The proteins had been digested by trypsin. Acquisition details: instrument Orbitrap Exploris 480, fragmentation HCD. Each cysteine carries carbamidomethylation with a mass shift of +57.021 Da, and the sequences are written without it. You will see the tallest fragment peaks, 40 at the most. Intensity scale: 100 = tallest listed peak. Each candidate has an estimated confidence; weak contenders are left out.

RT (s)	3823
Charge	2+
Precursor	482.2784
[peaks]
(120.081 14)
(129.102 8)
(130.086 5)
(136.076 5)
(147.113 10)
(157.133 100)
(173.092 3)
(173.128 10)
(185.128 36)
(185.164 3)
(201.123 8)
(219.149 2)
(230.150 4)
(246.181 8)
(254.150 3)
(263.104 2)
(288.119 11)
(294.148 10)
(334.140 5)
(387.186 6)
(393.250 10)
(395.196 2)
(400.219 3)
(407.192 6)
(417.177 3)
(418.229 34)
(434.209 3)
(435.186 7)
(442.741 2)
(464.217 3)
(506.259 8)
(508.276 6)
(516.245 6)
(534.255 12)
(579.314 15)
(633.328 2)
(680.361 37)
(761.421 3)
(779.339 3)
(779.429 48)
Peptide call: AIVTADFVK 99%
Chemical formula: C45H74N10O13; Calculated monoisotopic mass: 962.5437 Da; Mass error: -1.5 ppm; Backbone bonds with an ion: 7 of 8; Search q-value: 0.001; Neutral mass: 962.542 Da; Specificity: one end was not made by the enzyme
Assigned peaks:
Imm-F	120.081
y1-H2O	129.102
y1-NH3	130.086
y1	147.113
a2	157.133
int(TA)	173.092
int(VT-CO)	173.128
b2	185.128
int(VT)	201.123
y2	246.181
int(DF)	263.104
int(TAD)	288.119
int(ADF)	334.140
int(VTAD)	387.186
y3	393.250
int(TADF)	435.186
y4	508.276
y5	579.314
y6	680.361
y7-H2O	761.421
y7	779.429